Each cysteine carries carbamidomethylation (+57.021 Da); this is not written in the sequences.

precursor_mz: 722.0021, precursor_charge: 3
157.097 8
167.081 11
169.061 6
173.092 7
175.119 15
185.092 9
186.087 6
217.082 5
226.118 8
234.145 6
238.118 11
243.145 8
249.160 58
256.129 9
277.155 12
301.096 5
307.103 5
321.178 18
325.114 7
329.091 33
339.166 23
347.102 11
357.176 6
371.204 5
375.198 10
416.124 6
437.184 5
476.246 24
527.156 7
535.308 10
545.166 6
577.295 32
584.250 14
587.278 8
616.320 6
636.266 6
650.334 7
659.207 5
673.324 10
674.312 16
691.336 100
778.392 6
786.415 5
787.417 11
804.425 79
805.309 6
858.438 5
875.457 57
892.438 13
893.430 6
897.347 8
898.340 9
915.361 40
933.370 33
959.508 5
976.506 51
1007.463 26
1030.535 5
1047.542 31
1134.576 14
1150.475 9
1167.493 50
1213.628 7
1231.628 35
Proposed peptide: EGCSENKQPSATALNTTAER
Probability: 0.99
Mods: only the fixed ones; Molecular formula: C85H142N28O36S; Calculated mass: 2162.9862 Da; Precursor error: -0.8 ppm; Bonds covered: 13 of 19; Source protein: G protein-regulated inducer of neurite outgrowth 3 (Gprin3, Q8BWS5); Protein's organism: Mus musculus; Observed mass: 2162.984 Da; Stretches of unproven order: E1-C3, S4-K7, A18-E19
Fragment annotation: {"y1": 175.12, "y3": 375.20, "y4": 476.25, "y5": 577.30, "y6": 691.34, "y7": 804.43, "y8": 875.46, "y9": 976.51, "y10": 1047.54, "y11": 1134.58, "y12": 1231.63, "y12^2+": 616.32, "b3": 347.10, "b7": 805.31, "b8": 933.37, "y6-H2O": 673.32, "y6-NH3": 674.31, "y7-H2O": 786.42, "y8-NH3": 858.44, "y12-H2O": 1213.63, "b2-H2O": 169.06, "b3-H2O": 329.09, "b4-H2O": 416.12, "b5-H2O": 545.17, "b6-H2O": 659.21, "b8-H2O": 915.36, "b12-H2O^2+": 636.27, "internal PS-CO": 157.10, "internal PS-H2O": 167.08, "internal AT": 173.09, "internal PS": 185.09, "internal SE": 217.08, "internal QP": 226.12, "internal PSA-H2O": 238.12, "internal NK": 243.15, "internal PSA": 256.13, "internal PSAT": 357.18, "internal NKQ": 371.20}

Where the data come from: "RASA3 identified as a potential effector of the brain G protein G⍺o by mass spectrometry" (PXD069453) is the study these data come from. Species: Mus musculus. Sample conditions: material: whole brain lysate immunoprecipitate; treatment: anti-Gαo IP, GTPγS; dose: 100 µM nucleotide; extract: gel plug in-gel tryptic digest. Proteins were digested with trypsin. Spectrometer: Q Exactive Plus.